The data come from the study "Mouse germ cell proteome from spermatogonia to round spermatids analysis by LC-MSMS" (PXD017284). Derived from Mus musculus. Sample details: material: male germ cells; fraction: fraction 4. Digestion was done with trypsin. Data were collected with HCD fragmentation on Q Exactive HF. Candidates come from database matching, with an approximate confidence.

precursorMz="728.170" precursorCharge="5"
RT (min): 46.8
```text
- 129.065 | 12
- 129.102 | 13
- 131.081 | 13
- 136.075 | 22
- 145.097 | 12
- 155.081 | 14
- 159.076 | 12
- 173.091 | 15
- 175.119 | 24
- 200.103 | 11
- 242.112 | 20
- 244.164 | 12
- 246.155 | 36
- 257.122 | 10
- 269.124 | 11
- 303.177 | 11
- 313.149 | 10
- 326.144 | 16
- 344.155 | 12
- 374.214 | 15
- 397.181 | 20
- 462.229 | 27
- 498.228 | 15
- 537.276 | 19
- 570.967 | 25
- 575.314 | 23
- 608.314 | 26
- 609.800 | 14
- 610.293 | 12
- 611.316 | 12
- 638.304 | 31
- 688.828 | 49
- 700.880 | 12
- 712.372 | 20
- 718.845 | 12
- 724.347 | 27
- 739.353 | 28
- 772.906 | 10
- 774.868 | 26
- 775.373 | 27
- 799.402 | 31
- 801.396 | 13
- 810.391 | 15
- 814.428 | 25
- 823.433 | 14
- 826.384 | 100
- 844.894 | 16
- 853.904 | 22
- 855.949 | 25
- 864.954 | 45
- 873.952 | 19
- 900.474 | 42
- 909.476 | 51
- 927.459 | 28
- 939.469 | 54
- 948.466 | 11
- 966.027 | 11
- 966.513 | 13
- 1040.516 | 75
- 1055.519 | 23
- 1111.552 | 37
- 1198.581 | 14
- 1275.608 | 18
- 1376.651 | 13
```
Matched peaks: [(175.119, "y1 +R"), (246.155, "y2 +A"), (462.229, "y4 +SE"), (575.314, "y5 +L"), (712.372, "y6 +H"), (799.402, "y7 +S"), (927.459, "y8 +Q"), (1055.519, "y9 +Q"), (609.800, "y10++ +Y"), (1275.608, "y11 +G"), (638.304, "y11++"), (1376.651, "y12 +T"), (688.828, "y12++"), (724.347, "y13++ +A"), (774.868, "y14++ +T"), (810.391, "y15++ +A"), (853.904, "y16++ +S"), (700.880, "b13++"), (772.906, "b15++ +SG"), (823.433, "b16++ +T"), (873.952, "b17++ +T"), (909.476, "b18++ +A"), (966.027, "b19++ +I"), (844.894, "y16-H2O++"), (814.428, "b16-H2O++"), (864.954, "b17-H2O++"), (900.474, "b18-H2O++"), (131.081, "int. AS-CO"), (145.097, "int. TA-CO"), (155.081, "int. TA-H2O"), (159.076, "int. AS"), (173.091, "int. TA"), (136.075, "immonium Y"), (775.373, "y14++ 13C")]
Call: KLHGLQTVSVHEASGTTAISATATGYQQSHLSEAR
Confidence in the match: almost certain
Other candidates: nothing close
Molecular formula: C154H250N48O54 | Intensity explained: 54% | Cleavages seen: 20 of 34 | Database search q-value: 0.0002 | Protein: Nuclear pore membrane glycoprotein 210 (Nup210, Q9QY81) | Protein's organism: Mus musculus | Neutral mass: 3635.814 Da | Order taken from the database: K1-A13, S14-G15, S32-E33
Looks chimeric with: AGAGSATLSMAYAGAR/2 at m/z 727.85, with b2 129.065, b3 200.103, b4 257.122, y3 303.177, b5 344.155, y4 374.214, y5 537.276, y6 608.314, y7 739.353, y8 826.384, y9 939.469, y10 1040.516, y11 1111.552, y12 1198.581